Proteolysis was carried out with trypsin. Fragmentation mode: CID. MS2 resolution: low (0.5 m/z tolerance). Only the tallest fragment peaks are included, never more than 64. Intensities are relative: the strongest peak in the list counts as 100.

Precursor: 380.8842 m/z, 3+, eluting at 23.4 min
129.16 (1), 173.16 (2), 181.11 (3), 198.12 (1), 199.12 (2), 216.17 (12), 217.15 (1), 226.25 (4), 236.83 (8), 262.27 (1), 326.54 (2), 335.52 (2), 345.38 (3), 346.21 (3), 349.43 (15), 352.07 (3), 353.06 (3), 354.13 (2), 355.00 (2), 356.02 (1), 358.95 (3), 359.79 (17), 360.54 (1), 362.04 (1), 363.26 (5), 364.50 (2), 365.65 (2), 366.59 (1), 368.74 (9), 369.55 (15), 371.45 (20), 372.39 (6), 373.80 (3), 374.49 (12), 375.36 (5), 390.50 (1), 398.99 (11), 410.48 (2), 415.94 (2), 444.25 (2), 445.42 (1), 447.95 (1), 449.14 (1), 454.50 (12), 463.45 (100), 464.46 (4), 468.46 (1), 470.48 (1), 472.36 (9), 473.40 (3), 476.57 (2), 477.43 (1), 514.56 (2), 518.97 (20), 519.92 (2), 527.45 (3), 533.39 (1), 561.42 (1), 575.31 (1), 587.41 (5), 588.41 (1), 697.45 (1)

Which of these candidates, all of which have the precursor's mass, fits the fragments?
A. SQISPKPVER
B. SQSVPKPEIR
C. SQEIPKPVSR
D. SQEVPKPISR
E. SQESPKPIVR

Option D: SQEVPKPISR.

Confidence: 99%
Identified fragments:
| m/z | ion |
|---|---|
| 199.12 | b(2)-NH3 |
| 216.17 | b(2) |
| 236.83 | y(4)++ |
| 345.38 | b(3) |
| 349.43 | y(6)++ |
| 398.99 | y(7)++ |
| 454.50 | y(8)-H2O++ or y(4)-H2O |
| 463.45 | y(8)++ |
| 472.36 | y(4) |
| 473.40 | y(4) 13C |
| 527.45 | y(9)++ |